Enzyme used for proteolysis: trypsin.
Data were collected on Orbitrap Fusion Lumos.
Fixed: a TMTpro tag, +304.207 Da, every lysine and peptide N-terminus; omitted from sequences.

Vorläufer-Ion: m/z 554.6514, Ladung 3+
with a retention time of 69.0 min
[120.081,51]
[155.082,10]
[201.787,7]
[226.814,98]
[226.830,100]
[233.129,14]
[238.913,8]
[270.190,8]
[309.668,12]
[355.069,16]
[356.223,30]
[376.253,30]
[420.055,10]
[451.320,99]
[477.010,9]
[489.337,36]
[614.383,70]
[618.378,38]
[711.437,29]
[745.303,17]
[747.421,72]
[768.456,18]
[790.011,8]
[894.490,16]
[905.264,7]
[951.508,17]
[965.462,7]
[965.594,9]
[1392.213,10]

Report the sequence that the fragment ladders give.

The neutral mass of the precursor (m/z 554.6514, 3+) is 1660.932 Da.

y-ion series, C-terminus onward, starting at 19.018 (water plus a proton):
y1 451.320: +432.302 = K(+304.21)
y2 614.383: +163.063 = Y
y3 711.437: +97.054 = P
y4 768.456: +57.019 = G
Going from the last y ion to the whole peptide (MH+): 893.48 = a stretch that the mass alone does not identify

The b series goes from the N-terminus, and its starting value is a proton (1.007):
b1 376.253: +375.246 = A with the terminal +304.21
b2 489.337: +113.084 = L/I
b3 618.378: +129.041 = E
b4 747.421: +129.043 = E
b5 894.490: +147.069 = F
b6 951.508: +57.018 = G
Gap from the last b ion to MH+ - H2O: 692.42 = a stretch that the mass alone does not identify

The matched peptide is AIEEFGPYK, calculated mass 1660.932 Da. The ladders do not distinguish L from I.

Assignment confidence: 0.99
Assigned peaks:
imm. F: 120.081
GP internal: 155.082
y3^2: 356.223
b1: 376.253
y1: 451.320
b2: 489.337
y2: 614.383
b3: 618.378
y3: 711.437
b4: 747.421
y4: 768.456
b5: 894.490
b6: 951.508